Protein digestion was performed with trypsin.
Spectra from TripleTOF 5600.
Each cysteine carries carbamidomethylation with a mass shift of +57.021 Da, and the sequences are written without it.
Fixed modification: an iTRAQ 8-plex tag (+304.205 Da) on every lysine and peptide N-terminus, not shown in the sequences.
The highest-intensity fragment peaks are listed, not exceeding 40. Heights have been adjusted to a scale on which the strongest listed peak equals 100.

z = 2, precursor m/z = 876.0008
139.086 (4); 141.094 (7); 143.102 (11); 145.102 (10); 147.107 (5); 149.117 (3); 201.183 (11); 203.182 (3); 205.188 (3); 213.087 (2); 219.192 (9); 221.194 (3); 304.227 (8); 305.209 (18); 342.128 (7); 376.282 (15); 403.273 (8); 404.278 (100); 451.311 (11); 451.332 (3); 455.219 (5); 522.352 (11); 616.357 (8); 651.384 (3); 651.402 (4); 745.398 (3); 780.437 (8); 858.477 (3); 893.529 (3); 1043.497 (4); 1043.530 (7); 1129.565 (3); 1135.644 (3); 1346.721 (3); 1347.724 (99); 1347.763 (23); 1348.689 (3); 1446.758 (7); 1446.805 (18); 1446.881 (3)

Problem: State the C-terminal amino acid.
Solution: K = lysine.

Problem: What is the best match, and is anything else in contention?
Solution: VPDELLEEAK (99%)

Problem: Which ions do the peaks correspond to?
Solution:
213.087: int(PD)
305.209: tag ion
342.128: int(PDE)
376.282: a1
404.278: b1
451.311: y1
522.352: y2
616.357: b3
745.398: b4
780.437: y4
858.477: b5
1135.644: y7
1347.724: y9

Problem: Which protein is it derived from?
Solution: Proteasome subunit alpha type (Ahy_A10g047187, A0A445B1X8), residues 265 to 274 (not unique: other genes encoding it, 1).

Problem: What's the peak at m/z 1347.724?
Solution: Ion: y9. m/z: 1347.724. Corresponds to the last 9 residues (PDELLEEAK), charge 1+.